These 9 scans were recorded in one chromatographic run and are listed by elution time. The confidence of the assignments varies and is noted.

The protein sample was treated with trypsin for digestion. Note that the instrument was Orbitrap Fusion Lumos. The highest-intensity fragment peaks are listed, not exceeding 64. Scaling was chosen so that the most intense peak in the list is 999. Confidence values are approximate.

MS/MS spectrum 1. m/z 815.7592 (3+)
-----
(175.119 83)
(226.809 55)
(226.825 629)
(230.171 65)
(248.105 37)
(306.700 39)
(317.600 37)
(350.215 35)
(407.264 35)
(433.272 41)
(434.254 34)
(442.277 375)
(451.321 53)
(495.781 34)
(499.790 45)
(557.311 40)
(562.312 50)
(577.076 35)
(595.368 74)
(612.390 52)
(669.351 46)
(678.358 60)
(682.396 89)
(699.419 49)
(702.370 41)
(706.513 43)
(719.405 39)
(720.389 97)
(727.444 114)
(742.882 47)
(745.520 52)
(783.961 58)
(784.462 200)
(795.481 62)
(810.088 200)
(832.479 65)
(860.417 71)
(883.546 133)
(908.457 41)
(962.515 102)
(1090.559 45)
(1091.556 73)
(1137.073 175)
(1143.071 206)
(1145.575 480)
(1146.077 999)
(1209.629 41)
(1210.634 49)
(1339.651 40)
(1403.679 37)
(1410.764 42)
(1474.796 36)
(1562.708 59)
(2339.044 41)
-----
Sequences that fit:
1. [TMTpro]-QQ[Deamidated]ASLEEQNNDALSPAIRR | 0.35
2. [TMTpro]-QQASLEEQNN[Deamidated]DALSPAIRR | 0.35
3. [TMTpro]-Q[Deamidated]QASLEEQNNDALSPAIRR | 0.10
4. [TMTpro]-QQASLEEQ[Deamidated]NNDALSPAIRR | 0.10
The doubt is over which residue is modified.
Neutral mass: 2444.256 Da
Explained peaks (first sequence):
y1: 175.119
y5²⁺: 306.700
y6²⁺: 350.215
b1: 433.272
y8²⁺: 442.277
y9²⁺: 499.790
b2: 562.312
y5-NH3: 595.368
y5: 612.390
y12-NH3²⁺: 669.351
y6-NH3: 682.396
y6: 699.419
b4-H2O: 702.370
b4: 720.389
y7-NH3: 795.481
p-NH3³⁺: 810.088
y8: 883.546
b6: 962.515
b7: 1091.556
y11-NH3: 1209.629
y11-NH3 isotope: 1210.634
b11: 1562.708

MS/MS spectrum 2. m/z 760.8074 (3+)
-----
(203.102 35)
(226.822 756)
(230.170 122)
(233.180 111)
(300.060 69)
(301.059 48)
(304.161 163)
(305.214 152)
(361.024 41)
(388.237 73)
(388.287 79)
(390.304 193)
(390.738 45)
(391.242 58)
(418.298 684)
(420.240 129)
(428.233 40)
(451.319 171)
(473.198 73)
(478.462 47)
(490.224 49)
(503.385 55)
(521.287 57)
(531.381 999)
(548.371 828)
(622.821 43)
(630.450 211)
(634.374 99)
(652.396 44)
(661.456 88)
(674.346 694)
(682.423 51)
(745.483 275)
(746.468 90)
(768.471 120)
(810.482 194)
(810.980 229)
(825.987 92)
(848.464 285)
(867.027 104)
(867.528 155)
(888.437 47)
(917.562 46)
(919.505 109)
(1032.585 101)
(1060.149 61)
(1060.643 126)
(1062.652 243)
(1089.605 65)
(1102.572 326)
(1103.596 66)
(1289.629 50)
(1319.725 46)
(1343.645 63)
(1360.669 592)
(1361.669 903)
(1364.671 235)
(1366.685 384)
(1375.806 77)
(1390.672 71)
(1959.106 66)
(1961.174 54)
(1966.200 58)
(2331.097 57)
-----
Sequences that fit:
1. [TMTpro]-LLVN[Deamidated]GK[TMTpro]EQQIPK[TMTpro] | 0.99
Backbone bonds with an ion: 8 of 11; Protein: DUF3108 domain-containing protein (Bd0042, Q6MRN3); Neutral mass: 2279.400 Da; Order taken from the database: G5-E7
Explained peaks:
cleaved tag: 305.214
a1: 390.304
b1: 418.298
y1: 451.319
a2: 503.385
b2: 531.381
y2: 548.371
b3: 630.450
y3: 661.456
b7²⁺: 682.423
b4: 745.483
y8²⁺: 768.471
b9²⁺: 810.482
b9²⁺ isotope: 810.980
y9²⁺: 825.987
b10²⁺: 867.027
b10²⁺ isotope: 867.528

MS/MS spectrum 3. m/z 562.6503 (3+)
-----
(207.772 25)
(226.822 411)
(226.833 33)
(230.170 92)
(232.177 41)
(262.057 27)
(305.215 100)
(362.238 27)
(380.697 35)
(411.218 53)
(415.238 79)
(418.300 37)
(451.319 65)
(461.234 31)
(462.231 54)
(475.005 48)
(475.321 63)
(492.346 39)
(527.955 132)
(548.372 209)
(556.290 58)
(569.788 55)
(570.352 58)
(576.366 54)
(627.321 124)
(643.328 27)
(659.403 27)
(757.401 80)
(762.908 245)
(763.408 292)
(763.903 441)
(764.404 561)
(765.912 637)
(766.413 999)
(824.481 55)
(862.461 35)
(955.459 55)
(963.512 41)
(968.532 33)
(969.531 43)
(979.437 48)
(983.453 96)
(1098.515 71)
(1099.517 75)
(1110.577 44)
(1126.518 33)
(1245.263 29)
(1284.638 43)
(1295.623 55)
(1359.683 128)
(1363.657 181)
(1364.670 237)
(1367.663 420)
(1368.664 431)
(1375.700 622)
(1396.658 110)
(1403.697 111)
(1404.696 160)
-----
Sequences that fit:
1. [TMTpro]-GLTFTYEPK[TMTpro] + a sodium ion in place of a proton (+21.982 Da) (site open) | 0.40
2. other | 0.60
Neutral mass: 1684.929 Da
Explained peaks:
cleaved tag: 305.215
b1: 362.238
y1: 451.319
b2: 475.321
y2: 548.372
b3: 576.366
b5: 824.481
y4: 862.461
y5: 963.512
b6-H2O: 969.531
y6: 1110.577

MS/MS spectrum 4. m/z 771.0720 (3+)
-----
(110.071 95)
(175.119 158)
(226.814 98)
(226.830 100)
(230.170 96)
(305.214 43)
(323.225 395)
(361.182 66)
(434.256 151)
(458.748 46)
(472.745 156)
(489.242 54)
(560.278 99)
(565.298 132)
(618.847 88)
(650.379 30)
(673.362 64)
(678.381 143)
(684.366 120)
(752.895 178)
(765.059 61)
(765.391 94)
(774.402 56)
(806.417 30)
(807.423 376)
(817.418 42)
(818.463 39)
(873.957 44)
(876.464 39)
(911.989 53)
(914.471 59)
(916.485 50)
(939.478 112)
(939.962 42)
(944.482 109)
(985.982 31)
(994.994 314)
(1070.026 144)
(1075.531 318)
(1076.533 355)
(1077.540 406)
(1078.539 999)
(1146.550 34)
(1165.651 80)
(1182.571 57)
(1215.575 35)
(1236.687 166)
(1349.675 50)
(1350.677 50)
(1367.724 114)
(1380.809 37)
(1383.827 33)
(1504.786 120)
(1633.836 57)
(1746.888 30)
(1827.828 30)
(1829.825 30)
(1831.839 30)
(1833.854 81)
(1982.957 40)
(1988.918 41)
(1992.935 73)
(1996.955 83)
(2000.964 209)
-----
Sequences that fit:
1. [TMTpro]-Q[Deamidated]MAAVAFASVARQDAENAR | 0.25
2. [TMTpro]-QMAAVAFASVARQDAENAR as its M+1 isotope | 0.05
3. other | 0.70
The extra dalton could be deamidation or an isotope peak.
Neutral mass: 2310.194 Da
Explained peaks (first sequence):
y1: 175.119
cleaved tag: 305.214
b1: 434.256
y4: 489.242
y5: 560.278
b2: 565.298
p-H2O³⁺: 765.059
p-NH3³⁺: 765.391
y17²⁺: 873.957
b14²⁺: 876.464
b15²⁺: 911.989
y18²⁺: 939.478
y17: 1746.888

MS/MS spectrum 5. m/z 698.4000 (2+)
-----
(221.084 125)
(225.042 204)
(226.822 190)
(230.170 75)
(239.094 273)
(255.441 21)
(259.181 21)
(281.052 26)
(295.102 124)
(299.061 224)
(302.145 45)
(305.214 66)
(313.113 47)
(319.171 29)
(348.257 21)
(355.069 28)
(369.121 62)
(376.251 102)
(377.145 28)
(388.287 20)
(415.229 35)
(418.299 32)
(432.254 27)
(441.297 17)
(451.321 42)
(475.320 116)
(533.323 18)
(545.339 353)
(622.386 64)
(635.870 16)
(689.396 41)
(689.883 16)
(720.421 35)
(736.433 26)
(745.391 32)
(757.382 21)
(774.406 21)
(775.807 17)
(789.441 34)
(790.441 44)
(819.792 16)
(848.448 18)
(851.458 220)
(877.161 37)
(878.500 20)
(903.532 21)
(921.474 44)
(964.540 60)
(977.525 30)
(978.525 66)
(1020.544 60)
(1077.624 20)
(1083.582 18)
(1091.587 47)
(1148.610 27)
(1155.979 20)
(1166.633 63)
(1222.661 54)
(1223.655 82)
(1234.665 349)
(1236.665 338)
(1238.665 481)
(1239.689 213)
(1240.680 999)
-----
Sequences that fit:
1. [TMTpro]-AVFNDILGSR | 0.99
Backbone bonds with an ion: 7 of 9; Neutral mass: 1394.785 Da; Order taken from the database: G8-R10
Explained peaks:
y3-NH3: 302.145
cleaved tag: 305.214
y3: 319.171
a1: 348.257
b1: 376.251
internal FND: 377.145
y4-NH3: 415.229
y4: 432.254
b2: 475.320
y5: 545.339
b3: 622.386
p-H2O²⁺: 689.396
p-NH3²⁺: 689.883
b4: 736.433
y7-NH3: 757.382
y7: 774.406
b5: 851.458
y8: 921.474
b6: 964.540
y9: 1020.544
b7: 1077.624

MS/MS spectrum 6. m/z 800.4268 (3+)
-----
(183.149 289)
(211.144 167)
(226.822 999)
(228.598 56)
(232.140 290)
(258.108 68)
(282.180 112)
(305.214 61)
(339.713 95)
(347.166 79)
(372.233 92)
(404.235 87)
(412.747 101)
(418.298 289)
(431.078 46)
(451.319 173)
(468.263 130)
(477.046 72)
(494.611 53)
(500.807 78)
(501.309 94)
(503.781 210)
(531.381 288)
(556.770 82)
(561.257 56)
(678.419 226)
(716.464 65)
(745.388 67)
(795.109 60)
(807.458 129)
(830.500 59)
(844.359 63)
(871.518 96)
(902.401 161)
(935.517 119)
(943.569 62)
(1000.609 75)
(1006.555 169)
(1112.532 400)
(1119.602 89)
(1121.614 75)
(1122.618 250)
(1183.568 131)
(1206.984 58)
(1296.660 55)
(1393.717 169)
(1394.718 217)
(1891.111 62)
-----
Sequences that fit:
1. [TMTpro]-ILM[Oxidation]EQAPIAPIYQYTN[Deamidated]GR | 0.98
Backbone bonds with an ion: 12 of 17; Neutral mass: 2398.259 Da; Order taken from the database: P10-I11, Y12-T15, G17-R18
Explained peaks:
y2: 232.140
internal API: 282.180
cleaved tag: 305.214
y3: 347.166
b1: 418.298
b2: 531.381
y9²⁺: 556.770
b3: 678.419
b4: 807.458
b5-CH4SO: 871.518
y7: 902.401
b5: 935.517
b6: 1006.555
y9: 1112.532
y10: 1183.568
y11: 1296.660
y12: 1393.717
y12 isotope: 1394.718

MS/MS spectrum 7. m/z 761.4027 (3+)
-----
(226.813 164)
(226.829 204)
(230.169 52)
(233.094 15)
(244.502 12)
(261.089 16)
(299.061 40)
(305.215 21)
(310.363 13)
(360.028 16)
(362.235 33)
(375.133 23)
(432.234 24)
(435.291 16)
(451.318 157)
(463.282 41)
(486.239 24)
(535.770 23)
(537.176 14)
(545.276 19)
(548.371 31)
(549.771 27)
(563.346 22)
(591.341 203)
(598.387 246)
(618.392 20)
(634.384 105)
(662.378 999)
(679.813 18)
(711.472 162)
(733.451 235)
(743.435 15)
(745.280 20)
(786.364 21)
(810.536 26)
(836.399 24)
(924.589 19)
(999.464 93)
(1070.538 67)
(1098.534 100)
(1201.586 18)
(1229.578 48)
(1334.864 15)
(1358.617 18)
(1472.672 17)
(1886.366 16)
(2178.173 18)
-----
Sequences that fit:
1. FQRPYGSYVMENVLFK[TMTpro] | 0.99
Backbone bonds with an ion: 10 of 15; Neutral mass: 2281.186 Da; Order taken from the database: F1-R3, P4-S7
Explained peaks:
cleaved tag: 305.215
internal MEN: 375.133
b3: 432.234
y1: 451.318
b9²⁺: 549.771
y2: 598.387
b11²⁺: 679.813
y3: 711.472
b13²⁺: 786.364
y4: 810.536
b7: 836.399
y5: 924.589
b8: 999.464
a9: 1070.538
b9: 1098.534
a10: 1201.586
b10: 1229.578
b11: 1358.617
b12: 1472.672

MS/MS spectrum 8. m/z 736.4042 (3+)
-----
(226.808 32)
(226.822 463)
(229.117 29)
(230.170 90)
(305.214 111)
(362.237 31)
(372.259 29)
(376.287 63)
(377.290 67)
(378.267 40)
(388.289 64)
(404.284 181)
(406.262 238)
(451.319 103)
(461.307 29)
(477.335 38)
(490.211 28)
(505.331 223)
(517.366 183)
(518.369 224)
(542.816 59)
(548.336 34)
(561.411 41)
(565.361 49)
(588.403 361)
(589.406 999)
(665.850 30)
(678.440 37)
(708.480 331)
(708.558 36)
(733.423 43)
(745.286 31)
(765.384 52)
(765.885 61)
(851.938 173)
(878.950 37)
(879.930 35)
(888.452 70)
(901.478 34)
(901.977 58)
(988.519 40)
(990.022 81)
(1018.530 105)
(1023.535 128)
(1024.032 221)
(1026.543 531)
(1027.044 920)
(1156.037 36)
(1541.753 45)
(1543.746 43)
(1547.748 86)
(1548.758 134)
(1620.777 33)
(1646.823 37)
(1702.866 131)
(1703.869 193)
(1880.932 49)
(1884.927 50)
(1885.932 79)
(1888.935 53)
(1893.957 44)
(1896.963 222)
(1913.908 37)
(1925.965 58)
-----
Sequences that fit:
1. [TMTpro]-TVPMFNEALAELNK[TMTpro] with a sodium ion in place of a proton (+21.982 Da); the site is not settled | 0.40
2. other | 0.60
Neutral mass: 2206.191 Da
Explained peaks:
cleaved tag: 305.214
a1: 378.267
b1: 406.262
y1: 451.319
a2: 477.335
b2: 505.331
y7²⁺: 542.816
y2-NH3: 548.336
y2: 565.361
y3: 678.440
b4: 733.423
y12²⁺: 851.938
y13²⁺: 901.478
y13²⁺ isotope: 901.977
y12: 1702.866
y12 isotope: 1703.869

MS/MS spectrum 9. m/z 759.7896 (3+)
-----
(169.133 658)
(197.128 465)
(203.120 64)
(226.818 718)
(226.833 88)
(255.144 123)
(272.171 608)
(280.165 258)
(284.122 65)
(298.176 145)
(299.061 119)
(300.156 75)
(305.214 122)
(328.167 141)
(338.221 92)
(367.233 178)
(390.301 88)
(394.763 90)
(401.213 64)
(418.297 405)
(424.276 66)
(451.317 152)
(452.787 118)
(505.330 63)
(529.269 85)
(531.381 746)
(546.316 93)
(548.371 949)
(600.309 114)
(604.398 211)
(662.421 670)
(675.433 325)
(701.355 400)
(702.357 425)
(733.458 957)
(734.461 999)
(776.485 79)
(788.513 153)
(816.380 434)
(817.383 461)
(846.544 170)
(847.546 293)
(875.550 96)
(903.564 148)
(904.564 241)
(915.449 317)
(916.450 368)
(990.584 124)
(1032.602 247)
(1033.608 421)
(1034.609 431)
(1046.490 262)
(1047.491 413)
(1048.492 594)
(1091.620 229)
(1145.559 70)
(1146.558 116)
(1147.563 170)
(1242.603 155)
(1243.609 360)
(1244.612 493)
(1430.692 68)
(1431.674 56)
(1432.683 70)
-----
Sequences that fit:
1. [TMTpro]-SLVALSDTPVTILDPK[TMTpro] | 0.90
Backbone bonds with an ion: 10 of 15; Neutral mass: 2276.347 Da; Order taken from the database: S1-L2, P9-I12, L13-D14
Explained peaks:
cleaved tag: 305.214
y1: 451.317
b2: 505.330
y2: 548.371
b3: 604.398
b4: 675.433
y4: 776.485
b5: 788.513
b6: 875.550
b7: 990.584
b8: 1091.620